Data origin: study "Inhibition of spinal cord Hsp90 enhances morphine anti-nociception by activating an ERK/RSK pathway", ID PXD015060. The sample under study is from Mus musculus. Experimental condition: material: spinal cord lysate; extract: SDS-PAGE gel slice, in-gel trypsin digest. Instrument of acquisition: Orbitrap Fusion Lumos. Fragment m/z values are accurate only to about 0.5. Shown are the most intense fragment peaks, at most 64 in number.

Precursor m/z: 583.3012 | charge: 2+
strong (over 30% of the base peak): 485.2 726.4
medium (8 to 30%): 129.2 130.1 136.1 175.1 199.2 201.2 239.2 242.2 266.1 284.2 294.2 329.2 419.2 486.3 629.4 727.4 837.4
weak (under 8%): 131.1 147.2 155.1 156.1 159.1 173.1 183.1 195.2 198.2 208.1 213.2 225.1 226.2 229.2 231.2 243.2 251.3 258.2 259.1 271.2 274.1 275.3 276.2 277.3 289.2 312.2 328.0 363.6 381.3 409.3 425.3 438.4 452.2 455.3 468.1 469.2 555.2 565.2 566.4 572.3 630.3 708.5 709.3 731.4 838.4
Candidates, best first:
1. (-17.03)-QSIQPGSPVNR | 0.99
Mods: cyclisation to pyroglutamate on the N-terminus
Formula: C49H80N16O17
Calculated monoisotopic mass: 1164.5887 Da
Error: -0.8 ppm
Bond coverage: 8 of 10
Source protein: Plexin-B1 (Plxnb1, Q8CJH3)
Measured neutral mass: 1164.588 Da
Stretches of unproven order: Q1-S2, P8-V9
Assignments: 175.1 = y1, 199.2 = b2, 271.2 = y2-H2O, 284.2 = a3, 289.2 = y2, 294.2 = b3-H2O, 312.2 = b3, 485.2 = y4, 486.3 = y4 isotope, 555.2 = y5-NH3, 572.3 = y5, 629.4 = y6, 630.3 = y6 isotope, 709.3 = y7-NH3, 726.4 = y7, 727.4 = y7 isotope, 837.4 = y8-NH3, 838.4 = y8-NH3 isotope